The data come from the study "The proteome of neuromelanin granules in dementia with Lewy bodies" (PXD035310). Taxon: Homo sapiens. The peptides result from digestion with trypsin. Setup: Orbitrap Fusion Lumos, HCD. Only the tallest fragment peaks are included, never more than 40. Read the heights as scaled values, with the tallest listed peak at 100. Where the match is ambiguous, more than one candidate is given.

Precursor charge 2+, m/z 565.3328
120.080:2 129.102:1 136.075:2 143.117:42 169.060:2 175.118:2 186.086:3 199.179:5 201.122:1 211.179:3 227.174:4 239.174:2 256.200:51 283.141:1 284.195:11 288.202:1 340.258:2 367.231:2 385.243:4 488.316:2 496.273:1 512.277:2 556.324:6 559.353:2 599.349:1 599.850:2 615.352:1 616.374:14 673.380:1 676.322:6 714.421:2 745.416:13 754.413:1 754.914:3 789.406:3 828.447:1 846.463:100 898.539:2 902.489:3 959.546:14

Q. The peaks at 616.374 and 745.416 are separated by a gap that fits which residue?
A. The peaks are 129.042 apart, matching glutamate (E) with residue mass 129.043.

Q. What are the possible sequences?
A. [Carbamidomethyl]-IITEGASILR [85%]

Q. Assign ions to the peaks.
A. 175.118: y1; 288.202: y2; 488.316: y4; 559.353: y5; 616.374: y6; 745.416: y7; 846.463: y8; 959.546: y9; 284.195: b2; 385.243: b3; 599.349: y6-NH3; 828.447: y8-H2O; 367.231: b3-H2O; 496.273: b4-H2O; 143.117: a1; 256.200: a2; 556.324: precursor-H2O^2; 199.179: internal-IL-CO; 201.122: internal-SI; 227.174: internal-IL

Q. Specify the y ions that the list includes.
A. y1, y2, y4, y5, y6, y7, y8 and y9.

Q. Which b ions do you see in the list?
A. b2 and b3.

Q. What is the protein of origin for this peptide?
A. Protein phosphatase 3 catalytic subunit alpha (PPP3CA, Q08209), residues 64 to 73.